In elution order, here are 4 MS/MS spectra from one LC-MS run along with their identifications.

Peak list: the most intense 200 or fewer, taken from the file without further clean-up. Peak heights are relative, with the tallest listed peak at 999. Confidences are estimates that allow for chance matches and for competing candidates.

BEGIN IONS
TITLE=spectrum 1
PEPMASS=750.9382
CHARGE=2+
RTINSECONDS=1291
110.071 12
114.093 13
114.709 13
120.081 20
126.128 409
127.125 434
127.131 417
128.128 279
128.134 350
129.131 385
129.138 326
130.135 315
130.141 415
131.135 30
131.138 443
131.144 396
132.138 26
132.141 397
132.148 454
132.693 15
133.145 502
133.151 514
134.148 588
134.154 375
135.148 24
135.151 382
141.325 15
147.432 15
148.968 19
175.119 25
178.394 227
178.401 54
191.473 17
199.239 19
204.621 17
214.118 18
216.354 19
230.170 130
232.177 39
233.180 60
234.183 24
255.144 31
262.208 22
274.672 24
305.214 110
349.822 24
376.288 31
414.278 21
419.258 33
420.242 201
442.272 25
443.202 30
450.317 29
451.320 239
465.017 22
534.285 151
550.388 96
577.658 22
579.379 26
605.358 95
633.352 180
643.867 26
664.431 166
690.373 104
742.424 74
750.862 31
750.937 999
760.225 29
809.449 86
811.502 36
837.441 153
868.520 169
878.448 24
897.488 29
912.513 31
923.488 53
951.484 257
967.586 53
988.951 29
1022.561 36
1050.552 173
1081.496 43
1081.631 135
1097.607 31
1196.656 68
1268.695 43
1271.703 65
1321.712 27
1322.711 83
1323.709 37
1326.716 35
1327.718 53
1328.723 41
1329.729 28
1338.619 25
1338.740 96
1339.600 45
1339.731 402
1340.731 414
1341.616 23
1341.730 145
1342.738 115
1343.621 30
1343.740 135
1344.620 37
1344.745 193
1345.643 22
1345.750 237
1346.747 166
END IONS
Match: (tmtpro)-DNVGFNVK(tmtpro) (prob. 99%)
Annotated peaks:
| m/z | ion |
|---|---|
| 120.081 | imm F |
| 126.128 | tag reporter |
| 127.125 | tag reporter |
| 127.131 | tag reporter |
| 128.128 | tag reporter |
| 128.134 | tag reporter |
| 129.131 | tag reporter |
| 129.138 | tag reporter |
| 130.135 | tag reporter |
| 130.141 | tag reporter |
| 131.135 | tag reporter |
| 131.138 | tag reporter |
| 131.144 | tag reporter |
| 132.138 | tag reporter |
| 132.141 | tag reporter |
| 132.148 | tag reporter |
| 133.145 | tag reporter |
| 133.151 | tag reporter |
| 134.148 | tag reporter |
| 134.154 | tag reporter |
| 135.148 | tag reporter |
| 135.151 | tag reporter |
| 305.214 | whole tag |
| 420.242 | b1+ |
| 451.320 | y1+ |
| 534.285 | b2+ |
| 550.388 | y2+ |
| 605.358 | a3+ |
| 633.352 | b3+ |
| 664.431 | y3+ |
| 690.373 | b4+ |
| 742.424 | precursor-NH3++ |
| 750.937 | precursor++ |
| 809.449 | a5+ |
| 811.502 | y4+ |
| 837.441 | b5+ |
| 868.520 | y5+ |
| 923.488 | a6+ |
| 951.484 | b6+ |
| 967.586 | y6+ |
| 1022.561 | a7+ |
| 1050.552 | b7+ |
| 1081.631 | y7+ |

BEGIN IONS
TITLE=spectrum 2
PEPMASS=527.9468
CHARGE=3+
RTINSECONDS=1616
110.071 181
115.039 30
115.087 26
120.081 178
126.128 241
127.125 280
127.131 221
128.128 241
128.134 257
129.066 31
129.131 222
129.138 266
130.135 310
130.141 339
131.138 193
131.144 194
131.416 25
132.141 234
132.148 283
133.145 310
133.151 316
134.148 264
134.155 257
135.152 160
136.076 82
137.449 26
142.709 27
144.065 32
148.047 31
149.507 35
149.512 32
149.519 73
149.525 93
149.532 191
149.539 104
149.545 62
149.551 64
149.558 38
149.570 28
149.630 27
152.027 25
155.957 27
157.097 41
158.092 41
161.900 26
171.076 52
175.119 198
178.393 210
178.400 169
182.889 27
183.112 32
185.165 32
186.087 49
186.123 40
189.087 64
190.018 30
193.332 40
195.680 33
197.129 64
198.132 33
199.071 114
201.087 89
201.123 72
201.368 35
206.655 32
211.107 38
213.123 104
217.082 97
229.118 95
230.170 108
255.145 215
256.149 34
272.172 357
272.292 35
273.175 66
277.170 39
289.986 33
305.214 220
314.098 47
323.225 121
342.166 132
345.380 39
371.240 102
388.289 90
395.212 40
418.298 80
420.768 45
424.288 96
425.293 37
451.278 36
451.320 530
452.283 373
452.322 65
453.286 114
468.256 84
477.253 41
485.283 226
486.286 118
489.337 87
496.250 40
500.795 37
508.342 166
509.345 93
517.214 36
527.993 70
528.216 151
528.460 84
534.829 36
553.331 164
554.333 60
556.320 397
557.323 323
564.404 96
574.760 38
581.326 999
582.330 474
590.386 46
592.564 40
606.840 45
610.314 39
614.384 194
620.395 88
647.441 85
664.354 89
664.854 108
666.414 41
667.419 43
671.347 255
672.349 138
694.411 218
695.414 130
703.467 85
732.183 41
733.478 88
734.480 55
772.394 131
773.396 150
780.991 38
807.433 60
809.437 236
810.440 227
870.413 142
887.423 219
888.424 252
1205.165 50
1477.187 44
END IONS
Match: (tmtpro)-FEIDTDANVPR at M+1 (prob. 99%)
Annotated peaks:
| m/z | ion |
|---|---|
| 120.081 | imm F |
| 126.128 | tag reporter |
| 127.125 | tag reporter |
| 127.131 | tag reporter |
| 128.128 | tag reporter |
| 128.134 | tag reporter |
| 129.131 | tag reporter |
| 129.138 | tag reporter |
| 130.135 | tag reporter |
| 130.141 | tag reporter |
| 131.138 | tag reporter |
| 131.144 | tag reporter |
| 132.141 | tag reporter |
| 132.148 | tag reporter |
| 133.145 | tag reporter |
| 133.151 | tag reporter |
| 134.148 | tag reporter |
| 134.155 | tag reporter |
| 135.152 | tag reporter |
| 158.092 | y1-NH3+ |
| 175.119 | y1+ |
| 186.087 | internal-AN |
| 186.123 | y3++ |
| 189.087 | internal-DT-CO |
| 197.129 | internal-VP |
| 199.071 | internal-DT-H2O |
| 201.123 | internal-ID-CO |
| 217.082 | internal-DT |
| 229.118 | internal-ID |
| 255.145 | y2-NH3+ |
| 256.149 | y2-NH3+ isotope |
| 272.172 | y2+ |
| 273.175 | y2+ isotope |
| 305.214 | whole tag |
| 371.240 | y3+ |
| 424.288 | a1+ |
| 425.293 | a1+ isotope |
| 452.283 | b1+ |
| 453.286 | b1+ isotope |
| 468.256 | y4-NH3+ |
| 485.283 | y4+ |
| 486.286 | y4+ isotope |
| 553.331 | a2+ |
| 554.333 | a2+ isotope |
| 556.320 | y5+ |
| 557.323 | y5+ isotope |
| 581.326 | b2+ |
| 582.330 | b2+ isotope |
| 666.414 | a3+ |
| 667.419 | a3+ isotope |
| 671.347 | y6+ |
| 672.349 | y6+ isotope |
| 694.411 | b3+ |
| 695.414 | b3+ isotope |
| 772.394 | y7+ |
| 773.396 | y7+ isotope |
| 809.437 | b4+ |
| 810.440 | b4+ isotope |
| 887.423 | y8+ |
| 888.424 | y8+ isotope |

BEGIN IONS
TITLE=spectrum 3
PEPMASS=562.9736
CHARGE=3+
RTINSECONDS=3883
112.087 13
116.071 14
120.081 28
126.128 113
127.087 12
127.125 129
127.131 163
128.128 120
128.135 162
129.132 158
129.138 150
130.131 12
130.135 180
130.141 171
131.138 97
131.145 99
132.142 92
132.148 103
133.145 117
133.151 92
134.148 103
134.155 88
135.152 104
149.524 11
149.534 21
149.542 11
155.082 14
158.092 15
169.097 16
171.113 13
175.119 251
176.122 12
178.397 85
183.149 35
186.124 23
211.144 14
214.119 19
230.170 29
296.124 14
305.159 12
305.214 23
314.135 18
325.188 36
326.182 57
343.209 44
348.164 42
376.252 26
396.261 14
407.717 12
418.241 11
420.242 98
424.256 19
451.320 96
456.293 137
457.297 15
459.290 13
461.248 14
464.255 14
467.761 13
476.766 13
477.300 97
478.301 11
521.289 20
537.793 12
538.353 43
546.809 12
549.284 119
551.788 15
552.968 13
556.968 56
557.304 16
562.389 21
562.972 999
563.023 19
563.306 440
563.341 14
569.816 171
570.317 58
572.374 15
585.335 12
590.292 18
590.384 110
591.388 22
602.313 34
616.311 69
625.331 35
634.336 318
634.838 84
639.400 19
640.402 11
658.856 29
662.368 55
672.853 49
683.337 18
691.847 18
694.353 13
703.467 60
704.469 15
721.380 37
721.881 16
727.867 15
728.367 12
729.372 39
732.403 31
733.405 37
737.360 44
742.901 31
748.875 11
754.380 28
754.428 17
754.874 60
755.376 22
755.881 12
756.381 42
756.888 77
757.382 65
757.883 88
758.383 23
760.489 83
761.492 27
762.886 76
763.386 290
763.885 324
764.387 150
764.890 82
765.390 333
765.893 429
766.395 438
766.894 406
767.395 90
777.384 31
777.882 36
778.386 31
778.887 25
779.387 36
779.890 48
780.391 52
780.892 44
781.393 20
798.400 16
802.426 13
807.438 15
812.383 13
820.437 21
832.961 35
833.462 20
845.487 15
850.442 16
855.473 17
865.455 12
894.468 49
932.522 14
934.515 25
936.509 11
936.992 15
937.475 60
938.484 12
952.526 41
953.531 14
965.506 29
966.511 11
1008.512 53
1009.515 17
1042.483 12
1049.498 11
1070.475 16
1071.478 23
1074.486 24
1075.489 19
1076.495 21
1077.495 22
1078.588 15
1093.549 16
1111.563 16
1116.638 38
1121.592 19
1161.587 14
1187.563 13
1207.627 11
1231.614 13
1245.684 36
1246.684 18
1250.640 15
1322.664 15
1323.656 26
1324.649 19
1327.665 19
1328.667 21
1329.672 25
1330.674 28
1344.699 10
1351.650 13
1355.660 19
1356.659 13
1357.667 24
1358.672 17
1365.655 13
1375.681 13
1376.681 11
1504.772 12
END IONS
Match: (tmtpro)-DELASIFELPAR plus a sodium ion in place of a proton (+21.982 Da), site not determined (prob. 90%)
Annotated peaks:
| m/z | ion |
|---|---|
| 112.087 | imm R-NH3 |
| 120.081 | imm F |
| 126.128 | tag reporter |
| 127.125 | tag reporter |
| 127.131 | tag reporter |
| 128.128 | tag reporter |
| 128.135 | tag reporter |
| 129.132 | tag reporter |
| 129.138 | tag reporter |
| 130.131 | tag reporter |
| 130.135 | tag reporter |
| 130.141 | tag reporter |
| 131.138 | tag reporter |
| 131.145 | tag reporter |
| 132.142 | tag reporter |
| 132.148 | tag reporter |
| 133.145 | tag reporter |
| 133.151 | tag reporter |
| 134.148 | tag reporter |
| 134.155 | tag reporter |
| 135.152 | tag reporter |
| 158.092 | y1-NH3+ |
| 175.119 | y1+ |
| 176.122 | y1+ isotope |
| 305.214 | whole tag |
| 326.182 | y3-NH3+ |
| 343.209 | y3+ |
| 420.242 | b1+ |
| 456.293 | y4+ |
| 457.297 | y4+ isotope |
| 521.289 | a2+ |
| 549.284 | b2+ |
| 556.968 | precursor-H2O+++ |
| 557.304 | precursor-H2O+++ isotope |
| 562.972 | precursor+++ |
| 563.306 | precursor+++ isotope |
| 569.816 | y10++ |
| 570.317 | y10++ isotope |
| 590.292 | y5-NH3+ |
| 625.331 | y11-H2O++ |
| 634.336 | y11++ |
| 634.838 | y11++ isotope |
| 662.368 | b3+ |
| 733.405 | b4+ |
| 737.360 | y6-NH3+ |
| 754.380 | y6+ |
| 755.376 | y6+ isotope |
| 802.426 | b5-H2O+ |
| 820.437 | b5+ |
| 850.442 | y7-NH3+ |
| 937.475 | y8-NH3+ |
| 938.484 | y8-NH3+ isotope |
| 1008.512 | y9-NH3+ |
| 1009.515 | y9-NH3+ isotope |
| 1121.592 | y10-NH3+ |
| 1231.614 | b8+ |
| 1250.640 | y11-NH3+ |
| 1344.699 | b9+ |

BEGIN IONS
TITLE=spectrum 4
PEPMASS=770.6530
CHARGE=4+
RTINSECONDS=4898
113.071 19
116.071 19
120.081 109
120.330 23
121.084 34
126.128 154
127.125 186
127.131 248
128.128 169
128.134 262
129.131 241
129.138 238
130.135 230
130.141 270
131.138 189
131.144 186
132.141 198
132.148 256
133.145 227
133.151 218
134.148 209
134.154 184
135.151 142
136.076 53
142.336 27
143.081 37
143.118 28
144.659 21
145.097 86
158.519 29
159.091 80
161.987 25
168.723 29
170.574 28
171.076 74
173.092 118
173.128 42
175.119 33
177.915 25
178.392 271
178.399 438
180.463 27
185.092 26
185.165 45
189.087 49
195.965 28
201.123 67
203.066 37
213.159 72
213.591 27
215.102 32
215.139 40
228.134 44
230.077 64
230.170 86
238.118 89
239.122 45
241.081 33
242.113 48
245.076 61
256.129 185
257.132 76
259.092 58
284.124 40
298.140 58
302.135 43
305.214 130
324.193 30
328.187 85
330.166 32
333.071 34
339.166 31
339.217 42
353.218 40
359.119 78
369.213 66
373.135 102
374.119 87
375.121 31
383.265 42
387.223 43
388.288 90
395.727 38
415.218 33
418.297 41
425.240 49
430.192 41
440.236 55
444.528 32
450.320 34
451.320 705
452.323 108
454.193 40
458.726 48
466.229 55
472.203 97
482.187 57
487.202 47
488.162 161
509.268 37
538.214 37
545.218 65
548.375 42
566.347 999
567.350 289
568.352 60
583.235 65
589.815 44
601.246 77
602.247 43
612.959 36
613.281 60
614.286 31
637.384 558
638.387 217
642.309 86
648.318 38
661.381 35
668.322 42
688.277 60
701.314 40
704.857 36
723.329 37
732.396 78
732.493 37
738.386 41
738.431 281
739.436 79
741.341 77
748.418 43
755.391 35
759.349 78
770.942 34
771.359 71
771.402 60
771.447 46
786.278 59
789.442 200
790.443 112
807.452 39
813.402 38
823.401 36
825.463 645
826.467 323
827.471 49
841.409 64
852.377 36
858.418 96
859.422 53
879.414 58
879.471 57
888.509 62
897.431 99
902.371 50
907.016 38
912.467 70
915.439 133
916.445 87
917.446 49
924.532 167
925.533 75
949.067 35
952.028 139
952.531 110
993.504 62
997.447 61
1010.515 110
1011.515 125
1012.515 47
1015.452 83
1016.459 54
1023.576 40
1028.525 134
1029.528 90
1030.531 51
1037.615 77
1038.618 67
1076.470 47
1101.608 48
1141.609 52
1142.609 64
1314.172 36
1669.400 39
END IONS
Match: ATTIDEQVGLIVDSLNDEELVSTADK(tmtpro) (prob. 99%)
Annotated peaks:
| m/z | ion |
|---|---|
| 126.128 | tag reporter |
| 127.125 | tag reporter |
| 127.131 | tag reporter |
| 128.128 | tag reporter |
| 128.134 | tag reporter |
| 129.131 | tag reporter |
| 129.138 | tag reporter |
| 130.135 | tag reporter |
| 130.141 | tag reporter |
| 131.138 | tag reporter |
| 131.144 | tag reporter |
| 132.141 | tag reporter |
| 132.148 | tag reporter |
| 133.145 | tag reporter |
| 133.151 | tag reporter |
| 134.148 | tag reporter |
| 134.154 | tag reporter |
| 135.151 | tag reporter |
| 145.097 | a2+ |
| 171.076 | internal-ST-H2O |
| 173.092 | b2+ |
| 173.128 | internal-SL-CO |
| 185.165 | internal-IV-CO |
| 189.087 | internal-ST |
| 201.123 | internal-SL |
| 203.066 | internal-DS |
| 213.159 | internal-IV |
| 215.102 | internal-VD |
| 215.139 | internal-TI |
| 228.134 | internal-QV |
| 230.077 | internal-ND |
| 241.081 | internal-EE-H2O |
| 245.076 | internal-DE |
| 256.129 | b3-H2O+ |
| 257.132 | b3-H2O+ isotope |
| 259.092 | internal-EE |
| 284.124 | internal-VDS-H2O |
| 302.135 | internal-VDS |
| 305.214 | whole tag |
| 328.187 | internal-IVD |
| 330.166 | internal-TID |
| 359.119 | internal-NDE |
| 369.213 | b4-H2O+ |
| 373.135 | internal-DEQ |
| 374.119 | internal-DEE |
| 375.121 | internal-DEE isotope |
| 383.265 | internal-VGLI |
| 387.223 | b4+ |
| 415.218 | internal-IVDS |
| 430.192 | internal-DSLN |
| 451.320 | y1+ |
| 452.323 | y1+ isotope |
| 472.203 | internal-DEQV |
| 487.202 | internal-DEEL |
| 488.162 | internal-NDEE |
| 566.347 | y2+ |
| 567.350 | y2+ isotope |
| 568.352 | y2+ 2nd isotope |
| 613.281 | b6-H2O+ |
| 614.286 | b6-H2O+ isotope |
| 637.384 | y3+ |
| 638.387 | y3+ isotope |
| 738.431 | y4+ |
| 739.436 | y4+ isotope |
| 741.341 | b7-H2O+ |
| 759.349 | b7+ |
| 807.452 | y5-H2O+ |
| 825.463 | y5+ |
| 826.467 | y5+ isotope |
| 827.471 | y5+ 2nd isotope |
| 858.418 | b8+ |
| 859.422 | b8+ isotope |
| 897.431 | b9-H2O+ |
| 915.439 | b9+ |
| 916.445 | b9+ isotope |
| 917.446 | b9+ 2nd isotope |
| 924.532 | y6+ |
| 925.533 | y6+ isotope |
| 1010.515 | b10-H2O+ |
| 1011.515 | b10-H2O+ isotope |
| 1012.515 | b10-H2O+ 2nd isotope |
| 1028.525 | b10+ |
| 1029.528 | b10+ isotope |
| 1030.531 | b10+ 2nd isotope |
| 1037.615 | y7+ |
| 1038.618 | y7+ isotope |
| 1141.609 | b11+ |
| 1142.609 | b11+ isotope |

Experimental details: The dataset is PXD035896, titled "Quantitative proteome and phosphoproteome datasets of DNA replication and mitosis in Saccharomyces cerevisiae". The sample material stems from Saccharomyces cerevisiae. Experimental condition: strain: W303; material: cells; genotype: wild type; medium: YEPD (yeast extract, peptone, glucose); method: TMT isobaric labelling. Digestion protease: trypsin. Fragment ions were generated by HCD.